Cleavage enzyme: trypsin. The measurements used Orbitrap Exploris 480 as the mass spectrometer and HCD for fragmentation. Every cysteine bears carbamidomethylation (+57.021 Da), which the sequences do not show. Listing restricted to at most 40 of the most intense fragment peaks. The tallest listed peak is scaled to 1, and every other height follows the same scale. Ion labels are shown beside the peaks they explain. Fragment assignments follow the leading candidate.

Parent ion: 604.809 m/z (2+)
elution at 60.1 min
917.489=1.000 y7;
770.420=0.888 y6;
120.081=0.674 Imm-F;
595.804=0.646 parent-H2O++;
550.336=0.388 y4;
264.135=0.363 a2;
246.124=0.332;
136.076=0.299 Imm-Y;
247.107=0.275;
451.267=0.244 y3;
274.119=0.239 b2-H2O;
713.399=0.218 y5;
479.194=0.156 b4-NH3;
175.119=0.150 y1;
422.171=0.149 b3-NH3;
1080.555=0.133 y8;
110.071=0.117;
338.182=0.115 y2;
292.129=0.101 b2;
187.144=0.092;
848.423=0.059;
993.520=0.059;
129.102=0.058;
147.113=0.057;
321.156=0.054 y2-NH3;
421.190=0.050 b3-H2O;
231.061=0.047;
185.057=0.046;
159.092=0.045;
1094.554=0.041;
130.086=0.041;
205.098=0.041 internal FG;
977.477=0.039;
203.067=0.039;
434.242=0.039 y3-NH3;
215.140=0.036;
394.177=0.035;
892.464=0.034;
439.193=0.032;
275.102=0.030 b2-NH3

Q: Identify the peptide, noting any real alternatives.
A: QYFGYVLYR
Probability: 0.99

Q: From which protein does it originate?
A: Beta-galactosidase (Glb1, P23780), residues 412 to 420; it is shared, with other genes numbering 2.

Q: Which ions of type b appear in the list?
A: b2.